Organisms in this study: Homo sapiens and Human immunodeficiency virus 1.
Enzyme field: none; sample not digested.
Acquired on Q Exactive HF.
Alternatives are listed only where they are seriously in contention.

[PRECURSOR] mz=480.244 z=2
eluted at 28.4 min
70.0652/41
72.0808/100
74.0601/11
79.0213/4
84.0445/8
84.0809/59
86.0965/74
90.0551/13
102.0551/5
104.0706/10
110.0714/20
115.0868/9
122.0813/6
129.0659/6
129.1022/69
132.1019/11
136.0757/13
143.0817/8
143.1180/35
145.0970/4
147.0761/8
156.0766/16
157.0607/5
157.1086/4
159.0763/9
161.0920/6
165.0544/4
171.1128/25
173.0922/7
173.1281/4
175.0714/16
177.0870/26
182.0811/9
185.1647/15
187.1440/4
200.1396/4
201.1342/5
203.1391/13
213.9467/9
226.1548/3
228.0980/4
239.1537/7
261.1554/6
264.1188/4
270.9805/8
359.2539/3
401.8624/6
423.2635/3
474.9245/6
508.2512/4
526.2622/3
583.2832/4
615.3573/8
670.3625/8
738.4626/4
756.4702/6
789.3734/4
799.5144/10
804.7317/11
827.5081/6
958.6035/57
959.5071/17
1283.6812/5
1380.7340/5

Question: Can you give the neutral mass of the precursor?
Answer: 958.473 Da, obtained as 2 × (m/z − 1.00728).

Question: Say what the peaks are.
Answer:
- y1+, 90.06
- y2+, 177.09
- y3+, 264.12
- y8+, 789.37
- b2+, 171.11
- b6+, 583.28
- y2-H2O+, 159.08
- a2+, 143.12
- immonium V, 72.08
- immonium T, 74.06
- immonium L/I, 86.10
- immonium H, 110.07

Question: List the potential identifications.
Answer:
1. VASTHSISSA (firm, 99%)

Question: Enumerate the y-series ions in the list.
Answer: y1, y2, y3 and y8.